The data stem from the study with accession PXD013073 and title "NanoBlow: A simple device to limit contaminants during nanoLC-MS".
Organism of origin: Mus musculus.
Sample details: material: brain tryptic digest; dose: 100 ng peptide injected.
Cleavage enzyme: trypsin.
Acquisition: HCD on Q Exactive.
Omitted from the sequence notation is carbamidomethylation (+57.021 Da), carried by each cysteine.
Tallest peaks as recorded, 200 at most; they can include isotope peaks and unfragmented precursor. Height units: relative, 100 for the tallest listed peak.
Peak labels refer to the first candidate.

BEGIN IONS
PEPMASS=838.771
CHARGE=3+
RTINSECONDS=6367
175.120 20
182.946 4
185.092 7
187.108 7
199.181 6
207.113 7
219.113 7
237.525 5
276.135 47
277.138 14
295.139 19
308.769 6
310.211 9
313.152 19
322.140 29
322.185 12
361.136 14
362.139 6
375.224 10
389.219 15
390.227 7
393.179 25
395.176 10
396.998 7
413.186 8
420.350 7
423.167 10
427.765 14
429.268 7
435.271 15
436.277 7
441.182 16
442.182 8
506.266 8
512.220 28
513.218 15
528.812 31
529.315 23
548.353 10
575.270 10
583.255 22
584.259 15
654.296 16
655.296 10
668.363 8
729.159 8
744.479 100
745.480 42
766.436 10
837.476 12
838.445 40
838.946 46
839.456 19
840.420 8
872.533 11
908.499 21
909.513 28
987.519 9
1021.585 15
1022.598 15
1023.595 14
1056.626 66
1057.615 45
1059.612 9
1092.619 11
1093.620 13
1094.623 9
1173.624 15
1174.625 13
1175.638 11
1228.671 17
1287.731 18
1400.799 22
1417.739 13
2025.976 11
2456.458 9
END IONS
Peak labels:
m/z 175.120: y1
m/z 295.139: int PSQ-H2O
m/z 310.211: int PVL
m/z 313.152: int PSQ
m/z 322.140: b3
m/z 322.185: y2
m/z 361.136: int STGD
m/z 362.139: int STGD isotope
m/z 393.179: b4
m/z 435.271: y3
m/z 436.277: y3 isotope
m/z 506.266: b5
m/z 528.812: y9(2+)
m/z 529.315: y9(2+) isotope
m/z 548.353: y4
m/z 744.479: y6
m/z 745.480: y6 isotope
m/z 872.533: y7
m/z 1056.626: y9
m/z 1228.671: y11
Peptide matches:
1. SAYALCTFALSTGDPSQPVLLFR [confident]
Modifications: only the fixed ones
Formula: C114H176N28O34S
Monoisotopic mass: 2513.2624 Da
Explained intensity: 38%
Cleavages seen: 11 of 22
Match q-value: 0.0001
Protein: Inosine triphosphate pyrophosphatase (Itpa, Q9D892)
Position in protein: 111-133
Observed mass: 2513.291 Da
Stretches of unproven order: S1-Y3, C6-T12, G13-D14, P15-S16, P18-V19